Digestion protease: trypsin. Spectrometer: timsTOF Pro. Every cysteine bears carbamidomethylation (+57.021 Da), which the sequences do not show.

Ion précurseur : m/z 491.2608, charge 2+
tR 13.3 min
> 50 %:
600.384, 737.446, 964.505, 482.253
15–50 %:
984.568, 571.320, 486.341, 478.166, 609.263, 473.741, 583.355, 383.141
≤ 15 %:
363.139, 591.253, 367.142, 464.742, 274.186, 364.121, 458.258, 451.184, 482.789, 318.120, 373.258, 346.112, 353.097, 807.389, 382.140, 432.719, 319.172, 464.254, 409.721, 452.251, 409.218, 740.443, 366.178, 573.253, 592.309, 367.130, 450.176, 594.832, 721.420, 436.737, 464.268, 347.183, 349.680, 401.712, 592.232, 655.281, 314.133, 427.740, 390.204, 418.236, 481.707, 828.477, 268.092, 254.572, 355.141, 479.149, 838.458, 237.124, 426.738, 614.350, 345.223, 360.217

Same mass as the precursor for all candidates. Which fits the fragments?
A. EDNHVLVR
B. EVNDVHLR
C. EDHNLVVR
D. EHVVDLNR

C, that is, EDHNLVVR.

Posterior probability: 0.99
Fragment matches: 274.186 [y2+], 373.258 [y3+], 486.341 [y4+], 600.384 [y5+], 737.446 [y6+], 426.738 [y7++], 382.140 [b3+], 609.263 [b5+], 807.389 [b7+], 583.355 [y5-NH3+], 364.121 [b3-H2O+], 478.166 [b4-H2O+], 479.149 [b4-NH3+], 591.253 [b5-H2O+], 592.232 [b5-NH3+], 482.253 [p-H2O++]